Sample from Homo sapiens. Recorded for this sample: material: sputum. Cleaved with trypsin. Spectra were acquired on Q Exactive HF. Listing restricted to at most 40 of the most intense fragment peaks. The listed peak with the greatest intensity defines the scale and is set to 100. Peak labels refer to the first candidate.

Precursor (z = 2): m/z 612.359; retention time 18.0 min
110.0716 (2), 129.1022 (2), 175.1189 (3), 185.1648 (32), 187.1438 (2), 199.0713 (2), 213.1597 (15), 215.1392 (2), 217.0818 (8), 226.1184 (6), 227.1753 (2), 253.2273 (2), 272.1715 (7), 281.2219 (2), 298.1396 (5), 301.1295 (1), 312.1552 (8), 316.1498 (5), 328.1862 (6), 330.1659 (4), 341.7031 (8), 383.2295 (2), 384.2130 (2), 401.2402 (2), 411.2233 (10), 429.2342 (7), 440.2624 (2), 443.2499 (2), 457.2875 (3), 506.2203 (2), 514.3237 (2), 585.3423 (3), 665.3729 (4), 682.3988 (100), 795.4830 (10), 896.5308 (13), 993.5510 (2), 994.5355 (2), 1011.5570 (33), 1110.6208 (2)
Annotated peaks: y1 at 175.1189, a2 at 185.1648, int. TL-CO at 187.1438, int. DT-H2O at 199.0713, b2 at 213.1597, int. TL at 215.1392, int. DT at 217.0818, int. PQ at 226.1184, y2 at 272.1715, int. VDT-H2O at 298.1396, int. DTL-H2O at 312.1552, int. VDT at 316.1498, b3 at 328.1862, int. DTL at 330.1659, y5 2+ at 341.7031, a4 at 401.2402, b4-H2O at 411.2233, b4 at 429.2342, y3-NH3 at 440.2624, y3 at 457.2875, y4 at 585.3423, y5-NH3 at 665.3729, y5 at 682.3988, y6 at 795.4830, y7 at 896.5308, y8-H2O at 993.5510, y8-NH3 at 994.5355, y8 at 1011.5570, y9 at 1110.6208
Candidates, best first:
1) LVDTLPQK[Carbamidomethyl]PR | 90%
Chemical formula: C54H94N16O16
Bond coverage: 9 of 9
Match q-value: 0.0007
Protein's organism: Homo sapiens
Observed mass: 1222.703 Da
Residues the ladder does not order: none